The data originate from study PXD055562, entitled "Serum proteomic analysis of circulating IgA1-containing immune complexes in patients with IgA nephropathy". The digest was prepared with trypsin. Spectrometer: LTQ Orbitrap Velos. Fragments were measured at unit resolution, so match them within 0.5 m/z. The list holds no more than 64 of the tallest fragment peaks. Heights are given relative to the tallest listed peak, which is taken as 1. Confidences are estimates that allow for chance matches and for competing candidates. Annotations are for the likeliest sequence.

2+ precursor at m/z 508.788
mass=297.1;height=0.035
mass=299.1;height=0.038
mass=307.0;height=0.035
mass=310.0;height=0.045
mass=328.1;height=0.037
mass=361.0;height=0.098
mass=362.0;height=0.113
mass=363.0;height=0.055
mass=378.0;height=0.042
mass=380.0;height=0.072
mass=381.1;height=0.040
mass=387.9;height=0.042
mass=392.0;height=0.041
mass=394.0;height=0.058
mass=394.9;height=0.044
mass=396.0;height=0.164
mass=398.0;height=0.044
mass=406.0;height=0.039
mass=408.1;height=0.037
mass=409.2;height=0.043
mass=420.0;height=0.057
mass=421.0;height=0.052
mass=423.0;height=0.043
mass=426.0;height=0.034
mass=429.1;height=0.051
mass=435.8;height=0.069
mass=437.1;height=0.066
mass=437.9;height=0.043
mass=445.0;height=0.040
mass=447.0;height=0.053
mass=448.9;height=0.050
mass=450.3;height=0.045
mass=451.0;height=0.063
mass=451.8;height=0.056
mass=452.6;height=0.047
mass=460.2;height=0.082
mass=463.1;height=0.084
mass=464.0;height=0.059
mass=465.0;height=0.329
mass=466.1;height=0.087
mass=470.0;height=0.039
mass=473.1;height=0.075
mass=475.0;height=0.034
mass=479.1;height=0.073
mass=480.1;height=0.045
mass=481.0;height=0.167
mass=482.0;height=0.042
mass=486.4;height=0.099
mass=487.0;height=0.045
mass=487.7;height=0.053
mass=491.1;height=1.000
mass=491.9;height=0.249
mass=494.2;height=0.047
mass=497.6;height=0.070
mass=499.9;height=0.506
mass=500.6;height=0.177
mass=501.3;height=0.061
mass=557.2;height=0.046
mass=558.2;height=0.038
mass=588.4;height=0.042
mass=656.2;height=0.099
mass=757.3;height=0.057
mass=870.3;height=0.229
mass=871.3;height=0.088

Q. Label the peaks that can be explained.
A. 361.0 [y3+], 429.1 [b5+], 460.2 [y4+], 499.9 [parent-H2O++], 557.2 [b6+], 656.2 [b7+], 757.3 [b8+], 870.3 [b9+], 871.3 [b9+ 13C]

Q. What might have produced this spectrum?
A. TGKAAQVTIQ
Assignment confidence: fairly confident

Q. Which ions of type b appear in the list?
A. b5, b6, b7, b8 and b9.

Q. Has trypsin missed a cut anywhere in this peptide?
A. The chain stayed uncut after K3, which makes 1.

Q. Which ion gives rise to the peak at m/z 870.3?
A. The identity of the m/z 870.3 peak is b9+: the first 9 residues (TGKAAQVTI), charge 1+.

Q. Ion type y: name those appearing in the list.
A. y3 and y4.